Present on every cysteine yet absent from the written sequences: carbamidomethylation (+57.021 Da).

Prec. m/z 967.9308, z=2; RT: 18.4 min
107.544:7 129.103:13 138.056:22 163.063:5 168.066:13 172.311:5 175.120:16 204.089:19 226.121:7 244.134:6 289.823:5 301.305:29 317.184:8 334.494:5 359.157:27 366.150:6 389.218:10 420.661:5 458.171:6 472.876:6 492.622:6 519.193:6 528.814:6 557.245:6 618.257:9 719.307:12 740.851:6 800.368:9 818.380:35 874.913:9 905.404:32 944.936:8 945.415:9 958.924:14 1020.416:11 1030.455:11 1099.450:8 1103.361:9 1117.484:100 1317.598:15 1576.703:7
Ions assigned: 175.120 is y1 | 226.121 is b2-H2O | 244.134 is b2 | 359.157 is b3 | 389.218 is y3 | 519.193 is b4 | 618.257 is b5 | 719.307 is b6 | 800.368 is b7-H2O | 818.380 is b7 | 905.404 is y8 | 958.924 is precursor-H2O 2+ | 1020.416 is y9 | 1030.455 is b9 | 1099.450 is y10-H2O | 1117.484 is b10 | 1317.598 is y12 | 1576.703 is y14
Candidates:
  KDN[Deamidated]CVTVPN[Deamidated]SGQEDVDR (confidence 95%)
  KDN[Deamidated]CVTVPNSGQ[Deamidated]EDVDR (confidence 5%)
Positional isomers that this scan does not fully resolve.
Modified residues: deamidation on N3 and deamidation on N9
Elemental formula: C76H123N23O34S
Calculated mass: 1933.8324 Da
Mass error: +7.6 ppm
Share of listed intensity explained: 61%
Bonds covered: 11 of 16
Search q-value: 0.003
Source protein: Cartilage oligomeric matrix protein (COMP, P49747)
Precursor neutral mass: 1933.847 Da
Stretches of unproven order: K1-D2, G11-D14, V15-D16

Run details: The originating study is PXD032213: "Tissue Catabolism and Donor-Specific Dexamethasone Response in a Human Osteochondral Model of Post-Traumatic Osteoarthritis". The sample material stems from Homo sapiens. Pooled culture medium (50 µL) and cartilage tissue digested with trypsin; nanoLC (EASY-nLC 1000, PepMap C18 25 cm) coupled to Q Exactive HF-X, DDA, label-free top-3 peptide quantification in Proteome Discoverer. Recorded for this sample: material: explant culture medium; clinical group: normal (Collins grade 0-1); treatment: mechanical injury + TNF-alpha/IL-6/sIL-6R; dose: 60% strain impact; 25 ng/mL TNF-alpha + 50 ng/mL IL-6 + 250 ng/mL sIL-6R; time: pooled medium days 3-21; medium: low-glucose phenol red-free DMEM. Enzymatic digestion was performed using trypsin. Fragmentation by HCD; spectra measured on Q Exactive HF-X.